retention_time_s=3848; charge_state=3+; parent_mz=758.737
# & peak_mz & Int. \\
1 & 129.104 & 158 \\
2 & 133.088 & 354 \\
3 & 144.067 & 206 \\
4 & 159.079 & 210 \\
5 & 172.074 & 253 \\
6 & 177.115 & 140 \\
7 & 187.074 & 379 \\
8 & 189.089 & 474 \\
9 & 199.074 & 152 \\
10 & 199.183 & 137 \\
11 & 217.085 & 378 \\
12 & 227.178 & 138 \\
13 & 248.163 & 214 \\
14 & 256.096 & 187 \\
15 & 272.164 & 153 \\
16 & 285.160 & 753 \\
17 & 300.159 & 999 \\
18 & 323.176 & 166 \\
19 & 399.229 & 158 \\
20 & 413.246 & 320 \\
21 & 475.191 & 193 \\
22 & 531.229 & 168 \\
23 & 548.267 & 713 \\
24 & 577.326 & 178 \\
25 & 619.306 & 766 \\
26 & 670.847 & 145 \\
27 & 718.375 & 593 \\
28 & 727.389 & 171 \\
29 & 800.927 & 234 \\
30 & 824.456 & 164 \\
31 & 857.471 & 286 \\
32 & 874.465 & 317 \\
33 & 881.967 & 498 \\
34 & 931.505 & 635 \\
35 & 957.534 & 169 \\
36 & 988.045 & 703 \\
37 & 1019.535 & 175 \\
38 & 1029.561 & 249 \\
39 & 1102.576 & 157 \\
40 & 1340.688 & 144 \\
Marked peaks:
ion	m/z
int. TG	159.079
a2	189.089
b2-H2O	199.074
int. II-CO	199.183
b2	217.085
int. II	227.178
b3-H2O	256.096
y5	548.267
y6	619.306
y13++	670.847
y7	718.375
y14++	727.389
y15++	800.927
y16++	857.471
y9	874.465
y18++	957.534
y20++	1029.561
y11	1102.576
y13	1340.688
Peptide call: DTGSSIIFITHDLGVVAGMANR (99%)
Elemental formula: C98H160N28O32S; Bonds covered: 11 of 21; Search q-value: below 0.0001; Observed mass: 2273.189 Da
Likely also present: DAILVDTTGQKIEDVVSEITK, charge 3, m/z 758.75; its peaks: b2 187.074, y2 248.163, b3 300.159, b4 413.246, y5 577.326, y9 1019.535

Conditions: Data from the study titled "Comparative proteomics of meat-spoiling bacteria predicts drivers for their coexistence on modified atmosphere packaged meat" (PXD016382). Conditions of this sample: material: bacterial cells; medium: meat simulation medium; time: exponential growth phase. The protein sample was treated with trypsin for digestion. Instrument: Q Exactive HF-X (fragmentation by HCD).